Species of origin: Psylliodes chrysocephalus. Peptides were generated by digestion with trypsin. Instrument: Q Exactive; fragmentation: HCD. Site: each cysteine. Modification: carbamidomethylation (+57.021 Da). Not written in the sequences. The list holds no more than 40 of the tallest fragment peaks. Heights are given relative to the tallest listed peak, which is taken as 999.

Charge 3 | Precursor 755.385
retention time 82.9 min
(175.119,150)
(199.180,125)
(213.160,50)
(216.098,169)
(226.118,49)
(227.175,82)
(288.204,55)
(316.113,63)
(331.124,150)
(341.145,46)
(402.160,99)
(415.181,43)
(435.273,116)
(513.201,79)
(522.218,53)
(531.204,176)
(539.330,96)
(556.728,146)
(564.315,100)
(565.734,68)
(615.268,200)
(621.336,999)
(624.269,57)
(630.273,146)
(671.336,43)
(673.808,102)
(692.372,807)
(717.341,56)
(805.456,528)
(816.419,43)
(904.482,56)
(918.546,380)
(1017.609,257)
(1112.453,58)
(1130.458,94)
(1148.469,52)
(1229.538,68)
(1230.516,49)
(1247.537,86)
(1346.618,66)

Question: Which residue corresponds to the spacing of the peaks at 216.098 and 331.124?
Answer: Observed 115.026, residue mass 115.027, matched to aspartate (D).

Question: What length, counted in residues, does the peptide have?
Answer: Number of residues: 22.

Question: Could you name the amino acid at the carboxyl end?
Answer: Arginine (R)

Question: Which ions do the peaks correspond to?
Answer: 175.12 is y1, 199.18 is internal LL-CO, 213.16 is internal VL, 216.10 is b2, 227.18 is internal LL, 288.20 is y2, 316.11 is internal DAE, 331.12 is b3, 402.16 is b4, 415.18 is internal DAEV, 435.27 is y3, 531.20 is b5, 564.32 is y4, 621.34 is y5, 630.27 is b6, 692.37 is y6, 805.46 is y7, 918.55 is y8, 1017.61 is y9, 1130.46 is b12-H2O, 1148.47 is b12, 1229.54 is b13-H2O, 1230.52 is b13-NH3, 1247.54 is b13, 1346.62 is b14

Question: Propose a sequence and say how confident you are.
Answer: SQDAEVGDGTTSVVLLAGEFLR
How sure: very strong

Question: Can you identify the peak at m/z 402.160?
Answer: Peak m/z 402.160 -> b4: the first 4 residues (SQDA), charge 1+.